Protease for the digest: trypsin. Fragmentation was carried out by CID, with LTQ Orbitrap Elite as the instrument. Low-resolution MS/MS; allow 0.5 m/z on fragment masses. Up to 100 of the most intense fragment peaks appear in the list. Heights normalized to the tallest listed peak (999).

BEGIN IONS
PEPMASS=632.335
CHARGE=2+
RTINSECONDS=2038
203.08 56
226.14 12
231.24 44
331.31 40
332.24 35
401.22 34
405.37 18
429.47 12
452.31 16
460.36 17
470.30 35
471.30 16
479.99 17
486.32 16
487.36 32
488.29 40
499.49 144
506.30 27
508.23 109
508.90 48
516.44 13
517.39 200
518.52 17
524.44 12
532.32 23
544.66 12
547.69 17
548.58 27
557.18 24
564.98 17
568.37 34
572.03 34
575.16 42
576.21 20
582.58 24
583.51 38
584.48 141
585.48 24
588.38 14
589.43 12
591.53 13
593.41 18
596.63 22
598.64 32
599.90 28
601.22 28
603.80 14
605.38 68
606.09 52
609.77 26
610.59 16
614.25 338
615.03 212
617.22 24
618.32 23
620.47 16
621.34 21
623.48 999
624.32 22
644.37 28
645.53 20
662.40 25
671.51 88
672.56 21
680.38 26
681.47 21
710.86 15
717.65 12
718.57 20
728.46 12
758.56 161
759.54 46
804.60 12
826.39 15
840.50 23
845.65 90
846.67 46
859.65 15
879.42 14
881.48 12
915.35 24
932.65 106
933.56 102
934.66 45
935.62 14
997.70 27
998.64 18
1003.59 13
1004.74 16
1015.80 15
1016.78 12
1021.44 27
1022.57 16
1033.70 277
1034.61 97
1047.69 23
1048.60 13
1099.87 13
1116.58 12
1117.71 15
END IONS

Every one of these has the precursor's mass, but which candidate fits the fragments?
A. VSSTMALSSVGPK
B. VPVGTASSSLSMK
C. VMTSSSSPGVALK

Option C, VMTSSSSPGVALK. The counts of b and y ions that match are 5 for A, 4 for B and 18 for C.

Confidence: secure
Fragment assignments: p-H2O^2 623.48, y_11 1033.70, y_11^2 517.39, y_8 758.56, y_6 584.48, y_10 932.65, b_10 933.56, y_11+i 1034.61, y_9 845.65, y_7 671.51, y_9+i 846.67, b_10+i 934.66, b_2 231.24, b_5-H2O 488.29, y_3 331.31, b_4-H2O 401.22, y_5 487.36, b_5 506.30, b_7 680.38, b_7-H2O 662.40, y_6+i 585.48, y_7+i 672.56